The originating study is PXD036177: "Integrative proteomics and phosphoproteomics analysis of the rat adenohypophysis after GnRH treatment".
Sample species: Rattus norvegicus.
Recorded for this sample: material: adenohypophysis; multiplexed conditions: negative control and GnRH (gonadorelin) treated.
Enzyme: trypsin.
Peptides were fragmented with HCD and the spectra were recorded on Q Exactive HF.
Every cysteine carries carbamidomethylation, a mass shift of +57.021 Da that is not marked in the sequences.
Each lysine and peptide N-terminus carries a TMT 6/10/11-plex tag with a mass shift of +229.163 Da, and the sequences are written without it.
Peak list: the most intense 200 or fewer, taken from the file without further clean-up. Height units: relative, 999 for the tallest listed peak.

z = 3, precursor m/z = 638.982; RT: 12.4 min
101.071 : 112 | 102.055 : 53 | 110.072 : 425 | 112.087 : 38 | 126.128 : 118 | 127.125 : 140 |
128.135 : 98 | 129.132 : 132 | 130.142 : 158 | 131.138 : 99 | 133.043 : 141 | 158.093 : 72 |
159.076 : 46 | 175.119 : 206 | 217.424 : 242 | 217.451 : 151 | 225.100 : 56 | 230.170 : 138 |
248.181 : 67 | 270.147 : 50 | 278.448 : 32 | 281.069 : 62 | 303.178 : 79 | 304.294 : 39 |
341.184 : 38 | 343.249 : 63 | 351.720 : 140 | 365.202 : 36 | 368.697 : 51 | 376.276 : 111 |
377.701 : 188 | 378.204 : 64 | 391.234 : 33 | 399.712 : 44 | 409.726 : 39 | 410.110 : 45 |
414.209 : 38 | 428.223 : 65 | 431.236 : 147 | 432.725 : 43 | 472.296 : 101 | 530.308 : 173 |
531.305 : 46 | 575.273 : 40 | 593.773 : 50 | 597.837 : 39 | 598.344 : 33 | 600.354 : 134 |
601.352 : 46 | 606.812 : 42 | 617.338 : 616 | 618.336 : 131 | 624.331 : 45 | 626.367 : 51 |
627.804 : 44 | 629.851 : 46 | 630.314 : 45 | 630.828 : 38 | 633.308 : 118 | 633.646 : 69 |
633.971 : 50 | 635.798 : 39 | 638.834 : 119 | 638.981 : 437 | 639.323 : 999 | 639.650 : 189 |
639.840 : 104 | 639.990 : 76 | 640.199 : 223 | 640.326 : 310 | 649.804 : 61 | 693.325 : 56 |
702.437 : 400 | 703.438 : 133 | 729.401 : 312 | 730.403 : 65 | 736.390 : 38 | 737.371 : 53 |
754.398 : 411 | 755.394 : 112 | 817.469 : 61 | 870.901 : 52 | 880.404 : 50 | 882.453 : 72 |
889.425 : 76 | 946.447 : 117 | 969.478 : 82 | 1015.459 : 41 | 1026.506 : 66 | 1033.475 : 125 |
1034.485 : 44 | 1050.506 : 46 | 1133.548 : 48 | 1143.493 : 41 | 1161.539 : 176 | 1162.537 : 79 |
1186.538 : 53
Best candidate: LEQECGSQHSVQQR
Confidence in the match: almost certain, 99%
Lower-ranked matches: -
Modified residues: only the fixed ones | Theoretical neutral mass: 1913.9217 Da | Observed mass: 1913.924 Da | Residues whose order the peaks leave open: none
Identified fragments:
101.071 → imm Q
102.055 → imm E
110.072 → imm H
112.087 → imm R-NH3
126.128 → reporter ion
127.125 → reporter ion
128.135 → reporter ion
129.132 → reporter ion
130.142 → reporter ion
131.138 → reporter ion
133.043 → imm C(cam)
158.093 → y1-NH3
175.119 → y1
225.100 → HS internal
230.170 → cleaved tag
303.178 → y2
343.249 → b1
368.697 → y6-H2O^2
377.701 → y6^2
378.204 → y6^2 iso1
414.209 → y3-NH3
431.236 → y3
432.725 → y7-H2O^2
472.296 → b2
530.308 → y4
593.773 → y10^2
600.354 → b3
617.338 → y5
618.336 → y5 iso1
633.308 → p-NH3^3
633.646 → p-NH3^3 iso1
638.981 → p^3
649.804 → b9^2
693.325 → b10^2
729.401 → b4
730.403 → b4 iso1
736.390 → y6-H2O
737.371 → y6-NH3
754.398 → y6
870.901 → b13^2
882.453 → y7
889.425 → b5
946.447 → b6
969.478 → y8
1015.459 → b7-H2O
1026.506 → y9
1033.475 → b7
1034.485 → b7 iso1
1133.548 → a8
1161.539 → b8
1162.537 → b8 iso1
1186.538 → y10